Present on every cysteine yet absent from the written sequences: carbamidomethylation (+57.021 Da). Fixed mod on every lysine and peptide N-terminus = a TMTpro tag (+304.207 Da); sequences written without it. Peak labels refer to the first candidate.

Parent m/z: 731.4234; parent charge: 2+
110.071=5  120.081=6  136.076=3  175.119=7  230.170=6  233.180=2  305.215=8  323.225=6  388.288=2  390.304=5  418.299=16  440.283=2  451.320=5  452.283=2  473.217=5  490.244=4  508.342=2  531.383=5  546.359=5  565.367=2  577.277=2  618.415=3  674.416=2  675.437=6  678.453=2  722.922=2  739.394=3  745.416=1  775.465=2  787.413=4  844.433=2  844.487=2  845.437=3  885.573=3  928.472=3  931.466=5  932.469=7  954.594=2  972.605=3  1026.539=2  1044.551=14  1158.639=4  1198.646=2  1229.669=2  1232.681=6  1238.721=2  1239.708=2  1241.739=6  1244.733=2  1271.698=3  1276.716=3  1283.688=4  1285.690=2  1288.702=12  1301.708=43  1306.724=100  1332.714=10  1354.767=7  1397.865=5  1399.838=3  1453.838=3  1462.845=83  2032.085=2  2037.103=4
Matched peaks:
mz,ion
175.119,y1
305.215,whole tag
390.304,a1
418.299,b1
473.217,y4-17
490.244,y4
531.383,b2
577.277,y5
618.415,b3
675.437,b4
787.413,y7
844.433,y8
885.573,b6
931.466,y9
954.594,b7-18
972.605,b7
1026.539,y10-18
1044.551,y10
Rank 1: LISGPLSPMSR [0.99]
Mods: only the fixed ones
Calculated mass: 1460.8346 Da
Precursor error: -1.6 ppm
Bond coverage: 7 of 10
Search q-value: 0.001
Measured neutral mass: 1460.832 Da

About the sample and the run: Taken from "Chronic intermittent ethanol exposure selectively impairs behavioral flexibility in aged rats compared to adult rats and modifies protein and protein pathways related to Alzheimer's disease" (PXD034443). The material is from Rattus norvegicus. The sample: material: hippocampus; time: young adult (8 weeks old at start); tmt mix: ethanol gavage and water gavage rats; fraction: 19. Proteolysis: trypsin. MS instrument: Q Exactive HF.